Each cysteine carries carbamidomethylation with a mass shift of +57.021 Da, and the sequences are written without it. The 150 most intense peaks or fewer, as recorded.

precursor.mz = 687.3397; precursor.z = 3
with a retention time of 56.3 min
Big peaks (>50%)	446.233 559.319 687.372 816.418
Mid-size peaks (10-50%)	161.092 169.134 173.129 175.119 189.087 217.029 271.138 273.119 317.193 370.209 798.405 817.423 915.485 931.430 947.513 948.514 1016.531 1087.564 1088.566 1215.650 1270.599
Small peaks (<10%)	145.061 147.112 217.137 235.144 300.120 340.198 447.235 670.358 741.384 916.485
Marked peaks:
ion	m/z
y1 +R	175.119
y3 +AA	317.193
y4 +E	446.233
y5 +L	559.319
y7 +EQ	816.418
y8 +V	915.485
y9 +T	1016.531
y10 +A	1087.564
y11 +K	1215.650
b2 +TS	189.087
y7-H2O	798.405
y13-H2O²⁺	741.384
b3-H2O	300.120
a2	161.092
y4 isotope	447.235
y7 isotope	817.423
y8 isotope	916.485
y10 isotope	1088.566
Leading candidate: TSEENHFKATVEQLEAAR
Probability correct: 0.99
Molecular formula: C87H138N26O32; Bonds covered: 10 of 17; From protein: Asparagine--oxo-acid transaminase (aspB, Q8DTM1); Taxon: Streptococcus mutans

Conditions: Taxonomy: Streptococcus mutans serotype C. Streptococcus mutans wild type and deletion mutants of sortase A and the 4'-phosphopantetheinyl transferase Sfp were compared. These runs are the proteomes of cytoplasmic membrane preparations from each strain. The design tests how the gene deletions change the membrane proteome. Sample details: material: cytoplasmic membrane; medium: Terleckyj defined medium; genotype: srtA deletion. Proteins were proteolysed with trypsin. The instrument in this experiment was Q Exactive HF.